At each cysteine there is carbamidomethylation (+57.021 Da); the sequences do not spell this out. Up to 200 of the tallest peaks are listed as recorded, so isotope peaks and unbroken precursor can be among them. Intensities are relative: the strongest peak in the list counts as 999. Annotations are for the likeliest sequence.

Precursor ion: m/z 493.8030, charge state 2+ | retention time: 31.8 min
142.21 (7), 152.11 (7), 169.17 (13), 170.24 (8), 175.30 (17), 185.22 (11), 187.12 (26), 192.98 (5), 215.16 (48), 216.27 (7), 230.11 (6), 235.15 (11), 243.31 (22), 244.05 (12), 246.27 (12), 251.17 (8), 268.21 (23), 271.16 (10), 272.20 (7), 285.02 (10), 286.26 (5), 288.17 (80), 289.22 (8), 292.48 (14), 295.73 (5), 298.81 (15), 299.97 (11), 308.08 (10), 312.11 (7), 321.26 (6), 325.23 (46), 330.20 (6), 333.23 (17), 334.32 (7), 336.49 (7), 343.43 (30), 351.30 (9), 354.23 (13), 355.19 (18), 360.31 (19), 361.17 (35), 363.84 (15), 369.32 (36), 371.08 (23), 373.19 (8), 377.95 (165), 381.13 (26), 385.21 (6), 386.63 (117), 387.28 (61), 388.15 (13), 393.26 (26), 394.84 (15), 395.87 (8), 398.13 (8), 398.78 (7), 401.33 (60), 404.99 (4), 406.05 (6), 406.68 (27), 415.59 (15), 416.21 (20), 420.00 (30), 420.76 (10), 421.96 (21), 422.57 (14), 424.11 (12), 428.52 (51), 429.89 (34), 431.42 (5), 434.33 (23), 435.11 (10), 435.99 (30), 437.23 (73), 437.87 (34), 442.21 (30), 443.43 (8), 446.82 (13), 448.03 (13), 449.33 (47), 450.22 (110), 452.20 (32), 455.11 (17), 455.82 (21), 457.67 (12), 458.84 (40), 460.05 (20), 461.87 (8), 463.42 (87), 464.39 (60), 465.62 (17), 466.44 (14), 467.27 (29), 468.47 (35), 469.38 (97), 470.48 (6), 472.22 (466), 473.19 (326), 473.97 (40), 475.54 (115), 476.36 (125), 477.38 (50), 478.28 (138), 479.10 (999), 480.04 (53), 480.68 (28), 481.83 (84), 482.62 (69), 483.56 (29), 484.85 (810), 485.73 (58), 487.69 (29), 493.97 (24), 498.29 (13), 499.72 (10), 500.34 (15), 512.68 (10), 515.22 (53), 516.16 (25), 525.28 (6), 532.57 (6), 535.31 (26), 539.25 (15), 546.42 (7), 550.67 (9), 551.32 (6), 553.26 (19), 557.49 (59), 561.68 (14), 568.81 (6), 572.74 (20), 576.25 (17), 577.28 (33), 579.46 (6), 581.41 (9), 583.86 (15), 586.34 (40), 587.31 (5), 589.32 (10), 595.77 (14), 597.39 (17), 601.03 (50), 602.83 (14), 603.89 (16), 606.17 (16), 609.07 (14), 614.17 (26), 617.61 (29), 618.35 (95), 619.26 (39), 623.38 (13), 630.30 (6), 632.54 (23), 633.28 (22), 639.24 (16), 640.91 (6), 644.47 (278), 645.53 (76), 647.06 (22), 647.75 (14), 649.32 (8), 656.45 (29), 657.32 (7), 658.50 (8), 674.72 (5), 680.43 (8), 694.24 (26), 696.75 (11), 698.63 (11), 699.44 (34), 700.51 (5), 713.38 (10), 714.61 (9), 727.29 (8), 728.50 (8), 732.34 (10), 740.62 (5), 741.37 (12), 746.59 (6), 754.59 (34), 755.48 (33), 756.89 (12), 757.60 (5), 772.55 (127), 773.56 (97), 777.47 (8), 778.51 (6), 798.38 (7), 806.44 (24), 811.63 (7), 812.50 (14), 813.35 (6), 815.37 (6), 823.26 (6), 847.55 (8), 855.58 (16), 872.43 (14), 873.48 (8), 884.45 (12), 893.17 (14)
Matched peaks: y2 +IR 288.17, y3 +L 401.33, b6 586.34, b7 +L 699.44, parent-H2O^2 484.85, b6 iso1 587.31, b7 iso1 700.51
Top hit: LANSSLLIR, 75%

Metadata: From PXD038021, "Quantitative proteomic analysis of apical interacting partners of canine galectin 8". The sample analysed here came from Canis lupus familiaris. Recorded for this sample: treatment: GST-galectin 8 pull-down; extract: apical biotinylation and two-step affinity purification. Digestion: trypsin. For these measurements the instrument was LTQ Orbitrap Elite and fragmentation was done by CID. Fragment masses are of low resolution, good to about 0.5 m/z.